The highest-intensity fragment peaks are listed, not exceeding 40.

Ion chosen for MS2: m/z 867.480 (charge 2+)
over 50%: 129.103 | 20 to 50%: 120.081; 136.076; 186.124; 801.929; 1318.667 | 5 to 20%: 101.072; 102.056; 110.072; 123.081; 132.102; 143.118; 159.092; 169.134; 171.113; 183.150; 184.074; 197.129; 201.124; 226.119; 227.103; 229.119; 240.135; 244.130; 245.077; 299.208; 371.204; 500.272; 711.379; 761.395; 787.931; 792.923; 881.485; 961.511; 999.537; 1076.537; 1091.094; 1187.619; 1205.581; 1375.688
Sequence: RVDYAGVTVDELGKVL
Est. probability: 0.99
Mods: none
Calculated mass: 1732.9359 Da
Intensity explained: 37%
Cleavages seen: 8 of 15
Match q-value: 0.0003
Taxon: Mus musculus
Residues the ladder does not order: R1-D3, Y4-V7, T8-V9, K14-V15
Peak identities: {"801.929": "b15++", "136.076": "imm Y", "1318.667": "b12", "1375.688": "b13", "1205.581": "b11", "761.395": "b7", "102.056": "imm E", "1076.537": "b10", "371.204": "b3", "132.102": "y1", "792.923": "b15-H2O++", "961.511": "b9", "299.208": "int(LGK)"}

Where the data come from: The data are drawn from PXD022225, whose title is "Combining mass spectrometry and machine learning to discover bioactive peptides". The analysed material came from Mus musculus. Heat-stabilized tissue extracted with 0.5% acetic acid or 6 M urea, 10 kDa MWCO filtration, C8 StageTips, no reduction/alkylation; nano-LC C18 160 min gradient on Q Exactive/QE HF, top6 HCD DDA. Experimental condition: material: brain; strain: C57BL/KS; genotype: Lepr db/+; health: lean control; time: age 15 weeks. Digestion: none; peptides measured without protease treatment. The spectra were recorded with HCD fragmentation.